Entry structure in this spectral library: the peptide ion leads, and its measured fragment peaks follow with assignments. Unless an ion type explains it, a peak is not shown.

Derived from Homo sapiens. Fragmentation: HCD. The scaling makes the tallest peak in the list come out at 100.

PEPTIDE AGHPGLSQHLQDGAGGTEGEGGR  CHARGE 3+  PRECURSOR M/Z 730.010
<pre>
175.119;19 y1
195.087;6 GH internal
235.118;9 HP internal
238.129;12 a3
248.114;26 b3-18
251.150;5 HL internal
266.124;100 b3
268.165;7 PGL internal
289.161;17 y3
353.156;4 SQH internal
443.219;21 b9(2+)
466.241;4 LSQH internal
475.225;22 y5
483.255;8 PGLSQ internal
499.761;8 b10(2+)
533.282;5 b6
563.790;4 b11(2+)
592.319;10 a7
602.304;6 b7-18
604.267;7 y6
620.314;29 b7
705.317;6 y7
720.826;8 y15(2+)
748.372;20 b8
762.336;11 y8
819.358;43 y9
828.370;8 y17(2+)
885.429;12 b9
890.392;11 y10
913.423;9 y19(2+)
947.416;55 y11
952.943;9 y20-18(2+)
953.441;16 y20-17(2+)
961.949;61 y20(2+)
1062.443;38 y12
1172.492;5 y13-18
1173.477;14 y13-17
1190.501;36 y13
1303.584;24 y14
1440.642;11 y15
</pre>
Match probability: 99%

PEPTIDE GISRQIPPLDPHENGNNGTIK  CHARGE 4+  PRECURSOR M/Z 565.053
<pre>
110.073;5 imm(H)
129.104;12 y1-18
130.088;5 y1-17
147.114;9 y1
201.125;7 y4-17(2+)
235.121;18 PH internal
326.174;23 PLD internal
376.730;4 b7(2+)
397.225;5 b4-17
414.255;6 b4
423.228;68 PPLD internal
524.303;5 b5-18
525.288;9 b5-17
534.940;12 y15(3+)
542.261;13 y10(2+)
542.316;20 b5
581.792;7 y11-18(2+)
582.286;10 y11-17(2+)
590.795;100 y11(2+)
627.404;4 a6
638.375;10 b6-17
648.311;6 y12(2+)
655.401;27 b6
703.376;6 y7
704.854;5 y13(2+)
744.866;7 y14-17(2+)
753.377;57 y14(2+)
801.904;47 y15(2+)
817.425;13 y8
946.468;18 y9
1180.584;23 y11
</pre>
Match probability: 99%

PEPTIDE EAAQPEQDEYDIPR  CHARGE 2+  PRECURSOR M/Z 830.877
<pre>
101.071;14 imm(Q)
102.055;3 a1
136.076;4 imm(Y)
173.092;5 a2
183.077;4 b2-18
200.103;29 AQ internal
201.087;18 b2
226.118;13 QP internal
227.102;5 PE internal
254.113;20 b3-18
271.139;20 AAQ internal
272.124;11 b3
272.172;28 y2
382.170;6 b4-18
385.255;17 y3
400.180;9 b4
483.217;5 QPEQ internal
500.281;9 y4
631.286;30 y10(2+)
686.310;11 y11-18(2+)
686.805;12 y11-17(2+)
792.381;9 y6
907.404;14 y7
1035.480;5 y8
1164.520;4 y9
1261.571;100 y10
</pre>
Match probability: 99%

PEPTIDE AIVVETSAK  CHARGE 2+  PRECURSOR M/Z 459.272
<pre>
129.104;13 y1-18
130.088;1 y1-17
147.114;6 y1
157.135;86 a2
171.151;10 VV-28 internal
185.130;40 b2
199.146;6 VV internal
201.125;3 y2-17
218.152;4 y2
229.120;3 VE internal
284.200;7 b3
305.185;9 y3
330.170;1 VET internal
367.212;2 y7(2+)
406.234;14 y4
429.240;1 VVET internal
517.267;8 y5-18
535.278;33 y5
616.338;3 y6-18
634.347;58 y6
715.402;4 y7-18
733.416;100 y7
</pre>
Match probability: 99%

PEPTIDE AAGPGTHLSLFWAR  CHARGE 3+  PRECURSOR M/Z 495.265
<pre>
110.071;11 imm(H)
115.087;60 a2
120.081;31 imm(F)
127.087;10 GP-28 internal
129.066;3 AG internal
143.082;41 b2
155.081;7 GP internal
158.091;3 y1-17
175.120;38 y1
208.108;4 y3-17(2+)
211.120;4 TH-28 internal
239.112;5 TH internal
246.157;8 y2
290.154;6 y4(2+)
296.134;7 GTH internal
393.187;10 PGTH internal
428.900;8 y11(3+)
432.238;39 y3
506.274;9 y8-18(2+)
515.284;30 y8(2+)
562.280;6 y4-17
579.300;47 y4
594.319;8 y10(2+)
594.818;9 y10(2+) 13C
642.845;30 y11(2+)
671.355;85 y12(2+)
692.388;27 y5
706.877;23 y13(2+)
779.421;100 y6
892.503;67 y7
1029.560;28 y8
1187.630;7 y10
</pre>
Match probability: 99%